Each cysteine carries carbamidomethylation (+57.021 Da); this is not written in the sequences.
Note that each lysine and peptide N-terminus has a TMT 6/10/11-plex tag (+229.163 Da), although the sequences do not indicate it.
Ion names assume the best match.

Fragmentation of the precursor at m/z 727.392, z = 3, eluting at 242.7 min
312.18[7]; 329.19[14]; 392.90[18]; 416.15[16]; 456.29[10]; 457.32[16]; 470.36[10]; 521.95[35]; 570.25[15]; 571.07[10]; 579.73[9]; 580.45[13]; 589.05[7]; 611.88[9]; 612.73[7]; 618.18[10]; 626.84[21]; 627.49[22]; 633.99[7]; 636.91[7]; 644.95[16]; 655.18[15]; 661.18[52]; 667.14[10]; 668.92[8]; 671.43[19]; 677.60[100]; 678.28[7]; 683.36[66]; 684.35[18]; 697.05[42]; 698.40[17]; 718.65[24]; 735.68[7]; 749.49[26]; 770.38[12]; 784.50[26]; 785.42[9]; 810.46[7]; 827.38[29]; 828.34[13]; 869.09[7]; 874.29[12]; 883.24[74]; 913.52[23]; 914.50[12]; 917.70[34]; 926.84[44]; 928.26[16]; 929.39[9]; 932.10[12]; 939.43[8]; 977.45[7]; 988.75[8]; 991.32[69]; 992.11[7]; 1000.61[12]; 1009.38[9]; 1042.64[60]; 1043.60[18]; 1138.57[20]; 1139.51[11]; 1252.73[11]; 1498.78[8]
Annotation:
y2	329.19
b5^2	392.90
y3	416.15
b6^2	457.32
b7^2	521.95
b9^2	626.84
b4	671.43
b10^2	677.60
y6	683.36
y6 M+1	684.35
b11-H2O^2	697.05
b12^2	749.49
y7	770.38
b5	784.50
b5 M+1	785.42
y8	827.38
y8 M+1	828.34
b15^2	883.24
b6	913.52
b6 M+1	914.50
b16-H2O^2	917.70
b16^2	926.84
b17-H2O^2	991.32
b7	1042.64
b7 M+1	1043.60
y11	1138.57
y11 M+1	1139.51
b9	1252.73
Plausible peptides:
1. TVQLIEEPITGSPGLSFY (prob. 99%)
Modifications: only the fixed ones
Calculated monoisotopic mass: 2179.1615 Da
Bonds covered: 10 of 17
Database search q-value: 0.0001
Taxon: Rattus norvegicus
Precursor neutral mass: 2179.154 Da
Specificity: one end was not made by the enzyme
Stretches of unproven order: T1-L4, P8-I9, P13-L15, F17-Y18

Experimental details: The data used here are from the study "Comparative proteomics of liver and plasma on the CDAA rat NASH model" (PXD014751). The sample is from Rattus norvegicus. Conditions of this sample: strain: Han Wistar (RjHan:WI); time: 12 weeks on diet; diet: CDAA and CSAA animals mixed in one TMT plex. enzyme=trypsin. Acquisition details: instrument Orbitrap Fusion Lumos, fragmentation CID. Fragment m/z values are accurate only to about 0.5.